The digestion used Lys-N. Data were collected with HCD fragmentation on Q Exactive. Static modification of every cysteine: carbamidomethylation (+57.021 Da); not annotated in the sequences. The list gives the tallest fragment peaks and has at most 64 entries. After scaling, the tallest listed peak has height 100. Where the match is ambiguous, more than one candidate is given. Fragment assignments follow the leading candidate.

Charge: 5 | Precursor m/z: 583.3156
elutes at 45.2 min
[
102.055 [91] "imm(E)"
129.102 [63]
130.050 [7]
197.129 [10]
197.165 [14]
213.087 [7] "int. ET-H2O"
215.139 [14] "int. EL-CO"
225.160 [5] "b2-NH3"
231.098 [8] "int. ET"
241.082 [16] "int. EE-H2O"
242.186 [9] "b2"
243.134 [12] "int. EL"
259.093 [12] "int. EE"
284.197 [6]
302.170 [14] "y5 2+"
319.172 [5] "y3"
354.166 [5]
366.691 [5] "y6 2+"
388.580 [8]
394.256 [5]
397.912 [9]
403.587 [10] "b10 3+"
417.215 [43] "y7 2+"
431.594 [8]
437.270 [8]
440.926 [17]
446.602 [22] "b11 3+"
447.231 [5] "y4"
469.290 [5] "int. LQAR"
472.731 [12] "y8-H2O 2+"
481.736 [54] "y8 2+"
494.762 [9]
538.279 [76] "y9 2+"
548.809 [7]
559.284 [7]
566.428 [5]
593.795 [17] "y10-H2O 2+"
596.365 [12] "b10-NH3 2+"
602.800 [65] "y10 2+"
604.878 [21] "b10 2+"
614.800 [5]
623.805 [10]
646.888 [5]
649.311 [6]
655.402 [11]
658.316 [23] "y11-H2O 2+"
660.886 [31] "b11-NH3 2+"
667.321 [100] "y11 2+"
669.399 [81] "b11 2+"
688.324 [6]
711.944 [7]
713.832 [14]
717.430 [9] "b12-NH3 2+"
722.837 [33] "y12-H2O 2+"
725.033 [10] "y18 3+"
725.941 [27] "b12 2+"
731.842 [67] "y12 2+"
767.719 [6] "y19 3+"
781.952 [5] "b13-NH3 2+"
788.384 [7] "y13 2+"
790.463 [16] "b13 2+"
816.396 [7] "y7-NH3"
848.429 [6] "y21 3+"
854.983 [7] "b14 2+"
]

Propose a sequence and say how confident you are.
  KIKELQARIQELEEELETERQGRS (99%)

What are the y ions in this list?
y3, y4, y5, y6, y7, y8, y9, y10, y11, y12, y13, y18, y19 and y21.